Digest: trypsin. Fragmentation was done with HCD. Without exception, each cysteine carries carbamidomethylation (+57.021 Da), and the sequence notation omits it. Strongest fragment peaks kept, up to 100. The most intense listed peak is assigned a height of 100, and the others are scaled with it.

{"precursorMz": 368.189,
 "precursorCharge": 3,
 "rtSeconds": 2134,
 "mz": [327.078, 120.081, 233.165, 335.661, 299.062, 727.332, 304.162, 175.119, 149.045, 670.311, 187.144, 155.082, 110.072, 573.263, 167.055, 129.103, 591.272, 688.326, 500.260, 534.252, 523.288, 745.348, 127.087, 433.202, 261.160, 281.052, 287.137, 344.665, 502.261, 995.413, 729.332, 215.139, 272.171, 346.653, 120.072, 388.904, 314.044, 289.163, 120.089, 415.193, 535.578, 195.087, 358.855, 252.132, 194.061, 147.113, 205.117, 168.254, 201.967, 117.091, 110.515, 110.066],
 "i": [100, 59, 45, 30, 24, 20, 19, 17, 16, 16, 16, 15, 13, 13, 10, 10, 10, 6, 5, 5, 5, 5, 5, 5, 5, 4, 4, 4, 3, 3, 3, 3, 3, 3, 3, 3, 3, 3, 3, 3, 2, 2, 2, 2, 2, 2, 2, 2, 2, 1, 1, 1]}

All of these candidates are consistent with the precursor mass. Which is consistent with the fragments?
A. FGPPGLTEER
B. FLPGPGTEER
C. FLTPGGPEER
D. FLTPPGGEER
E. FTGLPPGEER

B

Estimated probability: 99%
What each peak is: 175.119 y1 +R | 304.162 y2 +E | 433.202 y3 +E | 534.252 y4 +T | 591.272 y5 +G | 688.326 y6 +P | 344.665 y6^2 | 745.348 y7 +G | 261.160 b2 +FL | 287.137 y2-NH3 | 415.193 y3-H2O | 573.263 y5-H2O | 670.311 y6-H2O | 335.661 y6-H2O^2 | 727.332 y7-H2O | 233.165 a2 | 127.087 internal-PG-CO | 155.082 internal-PG | 120.081 imm. F